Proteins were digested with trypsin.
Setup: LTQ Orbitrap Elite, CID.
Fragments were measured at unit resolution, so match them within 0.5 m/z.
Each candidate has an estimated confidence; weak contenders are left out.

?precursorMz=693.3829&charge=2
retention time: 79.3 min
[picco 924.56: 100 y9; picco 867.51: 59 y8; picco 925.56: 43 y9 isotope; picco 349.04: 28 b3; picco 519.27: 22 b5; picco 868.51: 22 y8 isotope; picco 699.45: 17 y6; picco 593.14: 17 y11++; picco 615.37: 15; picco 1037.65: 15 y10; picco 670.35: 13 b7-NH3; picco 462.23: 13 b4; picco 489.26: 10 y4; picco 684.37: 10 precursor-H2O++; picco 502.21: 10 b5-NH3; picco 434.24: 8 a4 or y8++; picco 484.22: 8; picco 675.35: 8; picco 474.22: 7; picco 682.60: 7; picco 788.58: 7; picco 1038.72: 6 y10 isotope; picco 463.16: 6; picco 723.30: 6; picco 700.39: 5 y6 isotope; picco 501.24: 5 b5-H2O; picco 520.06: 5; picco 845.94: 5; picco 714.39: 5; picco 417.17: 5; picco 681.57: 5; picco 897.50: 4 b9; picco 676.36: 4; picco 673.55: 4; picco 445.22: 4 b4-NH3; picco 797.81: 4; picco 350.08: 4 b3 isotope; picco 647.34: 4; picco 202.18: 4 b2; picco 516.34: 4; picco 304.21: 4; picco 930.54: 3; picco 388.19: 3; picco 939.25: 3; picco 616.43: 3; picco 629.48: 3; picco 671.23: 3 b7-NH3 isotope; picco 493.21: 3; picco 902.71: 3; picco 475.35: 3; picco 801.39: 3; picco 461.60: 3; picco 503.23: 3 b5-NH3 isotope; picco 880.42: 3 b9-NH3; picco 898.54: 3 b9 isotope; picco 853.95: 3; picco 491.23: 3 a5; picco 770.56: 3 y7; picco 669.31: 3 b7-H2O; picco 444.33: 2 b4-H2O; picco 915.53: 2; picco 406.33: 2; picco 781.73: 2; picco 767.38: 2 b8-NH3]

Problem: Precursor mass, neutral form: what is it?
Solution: Neutral mass = 2 × (m/z − 1.00728) = 1384.751 Da.

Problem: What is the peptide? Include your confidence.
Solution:
* SNFIGPAPLSQVR: 99%